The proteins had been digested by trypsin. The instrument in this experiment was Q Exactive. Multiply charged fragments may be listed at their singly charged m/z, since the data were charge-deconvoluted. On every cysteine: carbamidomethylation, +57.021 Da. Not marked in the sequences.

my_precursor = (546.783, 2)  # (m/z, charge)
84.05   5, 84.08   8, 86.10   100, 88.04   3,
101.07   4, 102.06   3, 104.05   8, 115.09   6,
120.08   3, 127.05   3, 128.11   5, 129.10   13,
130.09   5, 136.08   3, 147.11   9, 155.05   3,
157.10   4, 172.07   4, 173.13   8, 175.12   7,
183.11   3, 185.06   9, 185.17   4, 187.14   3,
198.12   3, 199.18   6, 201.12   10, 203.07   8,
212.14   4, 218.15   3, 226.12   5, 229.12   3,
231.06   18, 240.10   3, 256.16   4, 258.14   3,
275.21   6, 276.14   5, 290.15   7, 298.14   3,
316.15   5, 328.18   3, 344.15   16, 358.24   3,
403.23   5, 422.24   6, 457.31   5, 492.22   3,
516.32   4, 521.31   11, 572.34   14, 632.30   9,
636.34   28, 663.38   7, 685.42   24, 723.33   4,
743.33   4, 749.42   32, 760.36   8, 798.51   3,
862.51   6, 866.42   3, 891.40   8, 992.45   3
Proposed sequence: DDIIDVM(ox)KK [0.99]
Elemental formula: C46H81N11O17S
Backbone bonds with an ion: 7 of 8
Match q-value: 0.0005
Order not fixed by the main ion series: none
Annotated peaks: y_1 +K at 147.11, y_2 +K at 275.21, y_3 +M(ox) at 422.24, y_4 +V at 521.31, y_5 +D at 636.34, y_6 +I at 749.42, y_7 +I at 862.51, b_2 +DD at 231.06, b_3 +I at 344.15, y_1-H2O at 129.10, y_1-NH3 at 130.09, y_3-CH4SO at 358.24, y_4-CH4SO at 457.31, y_5-CH4SO at 572.34, y_6-CH4SO at 685.42, y_7-CH4SO at 798.51, a_1 at 88.04, a_2 at 203.07, a_3 at 316.15, internal DI-CO at 201.12, internal DI at 229.12, internal M(ox)K at 276.14, internal IDV at 328.18, immonium K-NH3 at 84.08, immonium L/I at 86.10, immonium M at 104.05